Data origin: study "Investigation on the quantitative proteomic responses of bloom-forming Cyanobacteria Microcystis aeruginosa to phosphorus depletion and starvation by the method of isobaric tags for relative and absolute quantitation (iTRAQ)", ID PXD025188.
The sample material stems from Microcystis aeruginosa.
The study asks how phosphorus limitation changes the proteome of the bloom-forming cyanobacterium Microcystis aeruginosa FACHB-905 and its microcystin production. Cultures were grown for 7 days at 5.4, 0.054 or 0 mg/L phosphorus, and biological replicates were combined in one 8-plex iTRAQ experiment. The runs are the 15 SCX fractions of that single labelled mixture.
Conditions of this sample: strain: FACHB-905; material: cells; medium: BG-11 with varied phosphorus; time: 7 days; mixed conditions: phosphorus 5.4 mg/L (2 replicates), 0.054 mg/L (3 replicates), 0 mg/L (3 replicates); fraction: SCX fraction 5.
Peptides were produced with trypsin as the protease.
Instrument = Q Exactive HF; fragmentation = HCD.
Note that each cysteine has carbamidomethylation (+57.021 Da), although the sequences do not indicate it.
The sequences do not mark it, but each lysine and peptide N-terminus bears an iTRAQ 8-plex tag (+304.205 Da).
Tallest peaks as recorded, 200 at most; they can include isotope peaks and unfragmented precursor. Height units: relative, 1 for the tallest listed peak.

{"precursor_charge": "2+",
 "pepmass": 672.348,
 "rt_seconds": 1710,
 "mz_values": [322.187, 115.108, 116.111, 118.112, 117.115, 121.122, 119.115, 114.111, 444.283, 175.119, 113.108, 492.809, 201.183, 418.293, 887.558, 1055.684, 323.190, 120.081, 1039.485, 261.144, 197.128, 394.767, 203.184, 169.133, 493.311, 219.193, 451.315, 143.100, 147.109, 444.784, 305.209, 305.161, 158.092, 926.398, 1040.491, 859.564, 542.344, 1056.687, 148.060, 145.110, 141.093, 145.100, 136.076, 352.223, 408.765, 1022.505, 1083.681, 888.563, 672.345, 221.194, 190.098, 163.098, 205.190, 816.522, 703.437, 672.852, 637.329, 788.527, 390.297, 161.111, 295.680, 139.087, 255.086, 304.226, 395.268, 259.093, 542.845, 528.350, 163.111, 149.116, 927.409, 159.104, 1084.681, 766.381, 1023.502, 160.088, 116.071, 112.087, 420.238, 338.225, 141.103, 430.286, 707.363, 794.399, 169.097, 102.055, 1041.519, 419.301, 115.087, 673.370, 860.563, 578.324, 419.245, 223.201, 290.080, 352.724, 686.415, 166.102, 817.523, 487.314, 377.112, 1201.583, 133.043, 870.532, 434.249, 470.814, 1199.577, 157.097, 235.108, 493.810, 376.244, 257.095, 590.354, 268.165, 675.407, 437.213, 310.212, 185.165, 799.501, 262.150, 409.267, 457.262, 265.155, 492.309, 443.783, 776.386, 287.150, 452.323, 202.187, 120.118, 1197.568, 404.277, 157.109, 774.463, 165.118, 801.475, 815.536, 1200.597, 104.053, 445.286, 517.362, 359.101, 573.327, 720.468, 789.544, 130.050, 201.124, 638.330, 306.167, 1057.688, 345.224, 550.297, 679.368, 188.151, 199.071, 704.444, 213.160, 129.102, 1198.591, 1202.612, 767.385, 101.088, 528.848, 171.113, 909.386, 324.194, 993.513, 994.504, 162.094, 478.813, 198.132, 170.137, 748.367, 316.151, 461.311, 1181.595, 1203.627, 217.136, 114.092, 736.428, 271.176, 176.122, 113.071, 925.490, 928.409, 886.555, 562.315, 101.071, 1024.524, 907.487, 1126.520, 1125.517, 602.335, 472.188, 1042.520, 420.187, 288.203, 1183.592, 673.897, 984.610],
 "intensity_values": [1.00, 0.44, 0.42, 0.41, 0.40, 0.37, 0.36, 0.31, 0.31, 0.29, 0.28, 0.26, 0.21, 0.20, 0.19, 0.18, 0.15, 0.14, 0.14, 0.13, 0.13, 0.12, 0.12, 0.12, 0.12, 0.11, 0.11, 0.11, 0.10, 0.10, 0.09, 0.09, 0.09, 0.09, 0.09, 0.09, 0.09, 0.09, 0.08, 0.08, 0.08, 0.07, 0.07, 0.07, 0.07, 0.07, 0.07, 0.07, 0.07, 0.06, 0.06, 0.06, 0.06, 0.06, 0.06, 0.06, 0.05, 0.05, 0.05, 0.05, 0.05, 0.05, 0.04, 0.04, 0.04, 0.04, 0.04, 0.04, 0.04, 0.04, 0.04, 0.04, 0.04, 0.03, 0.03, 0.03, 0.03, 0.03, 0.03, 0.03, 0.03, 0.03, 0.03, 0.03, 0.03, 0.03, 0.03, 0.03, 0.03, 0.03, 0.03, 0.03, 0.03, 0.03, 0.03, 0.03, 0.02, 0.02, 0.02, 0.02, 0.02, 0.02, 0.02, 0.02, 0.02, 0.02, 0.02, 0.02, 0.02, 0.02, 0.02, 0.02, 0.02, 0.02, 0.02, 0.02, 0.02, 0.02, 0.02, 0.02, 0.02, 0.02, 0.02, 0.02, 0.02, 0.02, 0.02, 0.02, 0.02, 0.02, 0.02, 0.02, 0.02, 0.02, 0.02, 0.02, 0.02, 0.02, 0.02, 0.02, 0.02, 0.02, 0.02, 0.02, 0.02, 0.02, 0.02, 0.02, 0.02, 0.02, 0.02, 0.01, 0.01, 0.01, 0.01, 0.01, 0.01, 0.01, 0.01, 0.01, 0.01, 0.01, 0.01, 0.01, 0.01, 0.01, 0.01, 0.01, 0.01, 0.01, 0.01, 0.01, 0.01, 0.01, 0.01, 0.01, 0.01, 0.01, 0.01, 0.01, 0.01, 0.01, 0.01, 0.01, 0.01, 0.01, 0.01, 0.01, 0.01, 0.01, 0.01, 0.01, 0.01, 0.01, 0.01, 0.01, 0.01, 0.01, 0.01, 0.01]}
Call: ICESLDFR, probability 0.99
Matched intensity: 47%
Cleavages seen: 7 of 7
Taxon: Microcystis aeruginosa
Neutral mass: 1342.681 Da
Explained peaks:
y2	322.187
tag reporter	115.108
tag reporter	116.111
tag reporter	118.112
tag reporter	117.115
tag reporter	121.122
tag reporter	119.115
tag reporter	114.111
y1	175.119
tag reporter	113.108
b1	418.293
y2+i	323.190
tag ion	305.209
y2-NH3	305.161
y1-NH3	158.092
y7	926.398
b6	1022.505
parent^2	672.345
parent^2+i	672.852
y5	637.329
a1	390.297
y7+i	927.409
y6	766.381
b6+i	1023.502
immonium R-NH3	112.087
b3	707.363
b4	794.399
immonium E	102.055
b2	578.324
CES internal	377.112
immonium C(cam)	133.043
y3	437.213
b4-H2O	776.386
tag reporter	120.118
y1-H2O	157.109
CES-H2O internal	359.101
y5+i	638.330
y2-NH3+i	306.167
y4	550.297
a3	679.368
y6+i	767.385
y7-NH3	909.386
y2+2i	324.194
y6-H2O	748.367
SLD internal	316.151
y1+i	176.122
y7+2i	928.409
b5	907.487
y3-NH3	420.187